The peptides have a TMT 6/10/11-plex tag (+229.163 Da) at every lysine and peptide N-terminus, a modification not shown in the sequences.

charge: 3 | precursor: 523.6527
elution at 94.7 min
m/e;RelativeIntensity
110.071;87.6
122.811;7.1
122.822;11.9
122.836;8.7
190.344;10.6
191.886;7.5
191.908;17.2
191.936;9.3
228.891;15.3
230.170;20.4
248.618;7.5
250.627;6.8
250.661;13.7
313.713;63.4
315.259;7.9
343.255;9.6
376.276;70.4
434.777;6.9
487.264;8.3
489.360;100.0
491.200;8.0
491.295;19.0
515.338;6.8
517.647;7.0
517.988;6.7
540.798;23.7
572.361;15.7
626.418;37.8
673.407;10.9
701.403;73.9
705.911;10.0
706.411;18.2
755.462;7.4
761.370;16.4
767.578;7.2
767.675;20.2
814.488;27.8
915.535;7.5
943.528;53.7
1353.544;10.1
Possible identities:
1. LTAGQ[+0.9840]LEHLK - 99%
Molecular formula: C65[13C]8H123N15[15N]2O20 | Precursor mass error: +1.5 ppm | Cleavages seen: 8 of 9 | Source protein: Tagatose 1,6-diphosphate aldolase (lacD, A0A0E3CNA6)
Ion assignments: 376.276 (y1) | 489.360 (y2) | 626.418 (y3) | 313.713 (y3^2) | 755.462 (y4) | 434.777 (y5^2) | 343.255 (b1) | 515.338 (b3) | 572.361 (b4) | 701.403 (b5) | 814.488 (b6) | 943.528 (b7) | 540.798 (b8^2) | 315.259 (a1) | 673.407 (a5) | 915.535 (a7) | 517.647 (parent-H2O^3) | 110.071 (immonium H) | 230.170 (intact tag)

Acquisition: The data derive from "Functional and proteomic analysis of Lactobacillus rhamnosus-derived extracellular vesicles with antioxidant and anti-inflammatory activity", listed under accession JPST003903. The sample derives from Lacticaseibacillus rhamnosus. The sample: strain: BS-Pro-8 (KCTC 15876BP); material: bacterial vesicles (extracellular vesicles and cell-derived vesicles, pooled); method: TMT 6-plex, nano-LC C18, Orbitrap Exploris 480; tmt channels: extracellular vesicles and cell-derived vesicles. Protein cleavage by trypsin. The experiment used HCD for fragmentation.